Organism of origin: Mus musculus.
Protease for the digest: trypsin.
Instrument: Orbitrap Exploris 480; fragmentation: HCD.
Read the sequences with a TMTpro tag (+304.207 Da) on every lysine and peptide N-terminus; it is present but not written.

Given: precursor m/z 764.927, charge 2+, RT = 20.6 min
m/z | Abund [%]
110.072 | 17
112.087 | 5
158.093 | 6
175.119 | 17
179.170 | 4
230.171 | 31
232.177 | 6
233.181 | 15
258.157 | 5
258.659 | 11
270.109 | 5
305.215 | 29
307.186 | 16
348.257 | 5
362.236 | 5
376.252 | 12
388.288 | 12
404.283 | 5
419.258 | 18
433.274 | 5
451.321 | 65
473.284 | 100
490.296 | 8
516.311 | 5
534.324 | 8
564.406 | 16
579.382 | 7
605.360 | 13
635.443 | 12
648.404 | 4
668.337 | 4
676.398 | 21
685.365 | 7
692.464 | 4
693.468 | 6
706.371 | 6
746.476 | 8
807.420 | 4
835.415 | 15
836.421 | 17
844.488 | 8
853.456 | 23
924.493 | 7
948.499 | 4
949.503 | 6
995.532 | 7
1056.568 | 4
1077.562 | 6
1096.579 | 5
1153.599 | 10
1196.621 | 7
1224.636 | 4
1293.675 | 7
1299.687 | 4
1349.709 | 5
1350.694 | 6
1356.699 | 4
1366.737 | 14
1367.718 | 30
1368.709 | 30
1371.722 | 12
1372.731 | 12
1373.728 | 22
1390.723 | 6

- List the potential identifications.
  AGTAAPAPDGLAGR - 0.99

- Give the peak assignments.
  112.087 imm R-NH3, 158.093 y1-NH3+, 175.119 y1+, 270.109 int. PDG, 305.215 tag ion, 348.257 a1+, 376.252 b1+, 433.274 b2+, 473.284 y5+, 516.311 b3-H2O+, 534.324 b3+, 605.360 b4+, 648.404 a5+, 668.337 y7-NH3+, 676.398 b5+, 685.365 y7+, 844.488 b7+, 853.456 y9+, 924.493 y10+, 995.532 y11+, 1056.568 b9+, 1096.579 y12+, 1153.599 y13+

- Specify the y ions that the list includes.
  y1, y5, y7, y9, y10, y11, y12 and y13.

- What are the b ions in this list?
  b1, b2, b3, b4, b5, b7 and b9.